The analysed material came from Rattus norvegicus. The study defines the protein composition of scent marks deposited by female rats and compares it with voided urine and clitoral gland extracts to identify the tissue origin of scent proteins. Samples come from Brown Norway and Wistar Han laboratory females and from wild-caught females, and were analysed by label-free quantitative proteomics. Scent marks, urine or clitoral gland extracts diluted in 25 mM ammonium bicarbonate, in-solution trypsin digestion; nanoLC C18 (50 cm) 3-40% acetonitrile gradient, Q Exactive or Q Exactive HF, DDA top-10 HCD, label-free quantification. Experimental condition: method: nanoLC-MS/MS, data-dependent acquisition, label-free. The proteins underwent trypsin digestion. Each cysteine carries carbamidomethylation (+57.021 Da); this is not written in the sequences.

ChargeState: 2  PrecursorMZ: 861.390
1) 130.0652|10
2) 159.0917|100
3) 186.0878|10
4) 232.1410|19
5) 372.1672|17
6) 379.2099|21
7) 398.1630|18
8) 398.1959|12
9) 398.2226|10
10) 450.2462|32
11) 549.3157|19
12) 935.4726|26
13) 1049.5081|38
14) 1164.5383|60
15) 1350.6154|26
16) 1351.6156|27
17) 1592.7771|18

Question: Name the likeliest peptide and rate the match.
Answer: ANWWDNGSNQVAFGR
Confidence: 99%

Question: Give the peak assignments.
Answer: 232.1410 is y2, 379.2099 is y3, 450.2462 is y4, 549.3157 is y5, 935.4726 is y9, 1049.5081 is y10, 1164.5383 is y11, 1350.6154 is y12, 186.0878 is b2, 372.1672 is b3, 159.0917 is immonium W, 1351.6156 is y12 M+1

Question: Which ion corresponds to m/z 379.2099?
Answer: The peak at m/z 379.2099 comes from y3, that is, the last 3 residues (FGR), charge 1+.

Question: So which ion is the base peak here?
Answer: The ion observed at m/z 159.0917 is immonium W. It represents the immonium ion of tryptophan.